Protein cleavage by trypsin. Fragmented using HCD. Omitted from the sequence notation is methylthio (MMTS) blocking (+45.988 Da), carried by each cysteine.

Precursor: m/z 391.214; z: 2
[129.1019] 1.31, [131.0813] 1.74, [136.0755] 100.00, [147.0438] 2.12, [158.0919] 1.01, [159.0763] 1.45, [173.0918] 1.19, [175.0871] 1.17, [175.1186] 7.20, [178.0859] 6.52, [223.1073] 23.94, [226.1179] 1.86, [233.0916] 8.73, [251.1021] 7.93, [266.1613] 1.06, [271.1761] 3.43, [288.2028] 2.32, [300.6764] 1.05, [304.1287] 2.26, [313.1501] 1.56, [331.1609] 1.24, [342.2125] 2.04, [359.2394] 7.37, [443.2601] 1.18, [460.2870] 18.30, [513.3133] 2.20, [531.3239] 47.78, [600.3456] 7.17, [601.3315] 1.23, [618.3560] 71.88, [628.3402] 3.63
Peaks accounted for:
175.1186,y1+
288.2028,y2+
359.2394,y3+
460.2870,y4+
531.3239,y5+
618.3560,y6+
251.1021,b2+
158.0919,y1-NH3+
271.1761,y2-NH3+
342.2125,y3-NH3+
443.2601,y4-NH3+
513.3133,y5-H2O+
600.3456,y6-H2O+
601.3315,y6-NH3+
300.6764,y6-H2O++
233.0916,b2-H2O+
304.1287,b3-H2O+
223.1073,a2+
131.0813,internal-SA-CO
159.0763,internal-SA
173.0918,internal-AT
331.1609,internal-SATA
136.0755,immonium Y
Top hit: YSATALR (0.99)
Modifications: none; Share of listed intensity explained: 94%; Bond coverage: 6 of 6; Precursor neutral mass: 780.413 Da; Cleavage: one end was not made by the enzyme; Order not fixed by the main ion series: none